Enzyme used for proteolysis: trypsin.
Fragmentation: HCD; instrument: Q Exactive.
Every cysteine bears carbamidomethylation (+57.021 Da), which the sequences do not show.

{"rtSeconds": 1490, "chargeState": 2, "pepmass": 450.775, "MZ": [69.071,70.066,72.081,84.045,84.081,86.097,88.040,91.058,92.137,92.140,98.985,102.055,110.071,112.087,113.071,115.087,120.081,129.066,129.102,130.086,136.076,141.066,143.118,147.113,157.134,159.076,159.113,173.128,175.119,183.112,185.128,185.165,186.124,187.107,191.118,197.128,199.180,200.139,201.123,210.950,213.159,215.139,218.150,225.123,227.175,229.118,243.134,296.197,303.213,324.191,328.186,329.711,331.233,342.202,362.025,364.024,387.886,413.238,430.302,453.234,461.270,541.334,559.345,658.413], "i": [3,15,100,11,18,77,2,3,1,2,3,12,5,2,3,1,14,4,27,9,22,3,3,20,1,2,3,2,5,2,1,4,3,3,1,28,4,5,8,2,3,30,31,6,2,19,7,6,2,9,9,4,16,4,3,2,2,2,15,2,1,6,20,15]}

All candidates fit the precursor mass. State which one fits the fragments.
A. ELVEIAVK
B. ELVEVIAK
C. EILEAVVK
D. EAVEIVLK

Option: B; peptide: ELVEVIAK. Ion types: b and y; matched: 7 for A, 9 for B, 4 for C and 1 for D.

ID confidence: firm
What each peak is: 72.081 [immonium V], 84.045 [immonium E-H2O], 84.081 [immonium K-NH3], 86.097 [immonium L/I], 102.055 [a1], 129.102 [y1-H2O], 130.086 [y1-NH3], 147.113 [y1], 157.134 [int. IA-CO], 185.128 [int. IA], 185.165 [int. LV-CO], 200.139 [y2-H2O], 201.123 [y2-NH3], 213.159 [int. LV], 215.139 [a2], 218.150 [y2], 225.123 [b2-H2O], 229.118 [int. VE], 243.134 [b2], 324.191 [b3-H2O], 328.186 [int. VEV], 329.711 [y6++], 331.233 [y3], 342.202 [b3], 413.238 [int. EVIA], 430.302 [y4], 453.234 [b4-H2O], 541.334 [y5-H2O], 559.345 [y5], 658.413 [y6]